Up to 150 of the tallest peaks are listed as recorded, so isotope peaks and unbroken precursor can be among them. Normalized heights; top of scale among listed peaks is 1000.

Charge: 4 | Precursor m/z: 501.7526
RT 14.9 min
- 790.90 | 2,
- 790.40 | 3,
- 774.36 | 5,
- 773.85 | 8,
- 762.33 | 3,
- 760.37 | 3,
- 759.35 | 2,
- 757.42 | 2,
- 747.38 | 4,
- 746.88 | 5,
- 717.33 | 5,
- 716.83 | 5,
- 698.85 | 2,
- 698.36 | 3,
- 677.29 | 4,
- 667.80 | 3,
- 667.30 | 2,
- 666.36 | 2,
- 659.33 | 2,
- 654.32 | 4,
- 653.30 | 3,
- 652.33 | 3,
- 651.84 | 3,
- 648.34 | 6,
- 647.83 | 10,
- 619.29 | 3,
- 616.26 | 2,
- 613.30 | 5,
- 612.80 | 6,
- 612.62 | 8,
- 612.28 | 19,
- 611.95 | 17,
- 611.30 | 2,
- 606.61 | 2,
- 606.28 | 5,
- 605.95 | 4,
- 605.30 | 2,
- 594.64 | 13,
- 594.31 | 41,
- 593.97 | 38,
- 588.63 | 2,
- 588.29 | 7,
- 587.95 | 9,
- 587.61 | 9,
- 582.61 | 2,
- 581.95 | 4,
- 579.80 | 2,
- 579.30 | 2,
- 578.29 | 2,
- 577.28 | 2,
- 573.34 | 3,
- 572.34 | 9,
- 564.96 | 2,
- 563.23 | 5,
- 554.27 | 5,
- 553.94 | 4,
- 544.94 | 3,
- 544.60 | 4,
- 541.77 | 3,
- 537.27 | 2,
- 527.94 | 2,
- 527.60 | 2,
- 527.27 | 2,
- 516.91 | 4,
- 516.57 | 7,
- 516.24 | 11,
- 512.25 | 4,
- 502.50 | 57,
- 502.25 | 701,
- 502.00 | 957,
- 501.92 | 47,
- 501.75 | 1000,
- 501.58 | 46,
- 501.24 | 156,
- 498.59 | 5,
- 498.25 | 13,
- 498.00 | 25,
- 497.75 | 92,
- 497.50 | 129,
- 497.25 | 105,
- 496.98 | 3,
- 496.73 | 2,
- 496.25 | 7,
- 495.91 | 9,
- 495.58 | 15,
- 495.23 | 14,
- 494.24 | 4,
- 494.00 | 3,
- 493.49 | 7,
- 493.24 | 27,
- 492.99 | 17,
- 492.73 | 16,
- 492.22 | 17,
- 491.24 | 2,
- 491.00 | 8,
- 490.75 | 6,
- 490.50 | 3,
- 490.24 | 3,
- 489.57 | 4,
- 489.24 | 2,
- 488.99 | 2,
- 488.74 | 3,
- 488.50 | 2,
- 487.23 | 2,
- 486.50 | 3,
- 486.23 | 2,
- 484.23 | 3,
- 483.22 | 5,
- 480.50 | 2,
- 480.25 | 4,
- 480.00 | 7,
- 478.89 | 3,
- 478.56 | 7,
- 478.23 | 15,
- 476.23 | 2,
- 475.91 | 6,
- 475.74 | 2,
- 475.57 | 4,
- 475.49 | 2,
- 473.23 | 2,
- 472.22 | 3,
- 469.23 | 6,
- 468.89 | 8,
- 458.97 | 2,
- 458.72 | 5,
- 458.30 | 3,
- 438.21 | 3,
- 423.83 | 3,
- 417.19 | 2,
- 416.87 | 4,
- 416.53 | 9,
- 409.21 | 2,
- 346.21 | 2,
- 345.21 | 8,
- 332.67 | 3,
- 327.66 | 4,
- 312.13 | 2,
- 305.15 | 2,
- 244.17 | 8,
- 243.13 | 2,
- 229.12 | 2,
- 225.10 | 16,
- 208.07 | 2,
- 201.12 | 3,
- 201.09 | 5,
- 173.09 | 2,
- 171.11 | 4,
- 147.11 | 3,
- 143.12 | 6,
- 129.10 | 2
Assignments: 147.11: y1 +K | 244.17: y2 +P | 345.21: y3 +T | 458.30: y4 +I | 572.34: y5 +N | 757.42: y7 +GQ | 579.30: y10(2+) +RED | 647.83: y11(2+) +H | 698.36: y12(2+) +T | 746.88: y13(2+) +P | 790.40: y14(2+) +S | 527.27: y14(3+) | 564.96: y15(3+) +L | 593.97: y16(3+) +S | 480.00: y17(4+) +H | 225.10: b2 +SH | 312.13: b3 +S | 512.25: b5 +LS | 305.15: b6(2+) +P | 416.53: b11(3+) | 716.83: b13(2+) +GQ | 478.23: b13(3+) | 773.85: b14(2+) +N | 516.24: b14(3+) | 553.94: b15(3+) +I | 587.61: b16(3+) +T | 129.10: y1-H2O | 493.24: b9-H2O(2+) | 497.25: parent-H2O(4+) | 497.50: parent-NH3(4+) | 501.75: parent(4+) | 201.12: SL internal | 416.87: b11(3+) 13C | 478.56: b13(3+) 13C | 478.89: b13(3+) 13C2 | 480.25: y17(4+) 13C | 480.50: y17(4+) 13C2 | 497.75: parent-NH3(4+) 13C | 498.00: parent-NH3(4+) 13C2 | 502.00: parent(4+) 13C | 502.25: parent(4+) 13C2 | 516.57: b14(3+) 13C | 516.91: b14(3+) 13C2 | 527.60: y14(3+) 13C | 527.94: y14(3+) 13C2 | 554.27: b15(3+) 13C | 573.34: y5 13C | 579.80: y10(2+) 13C | 594.31: y16(3+) 13C | 594.64: y16(3+) 13C2 | 648.34: y11(2+) 13C | 698.85: y12(2+) 13C | 717.33: b13(2+) 13C | 747.38: y13(2+) 13C | 790.90: y14(2+) 13C
Best match: SHSLSPTHREDGQNITPK
Confidence: 99%
Monoisotopic mass: 2002.9821 Da
Intensity explained: 82%

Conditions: Fragmentation mode: HCD. Source: synthetic peptides.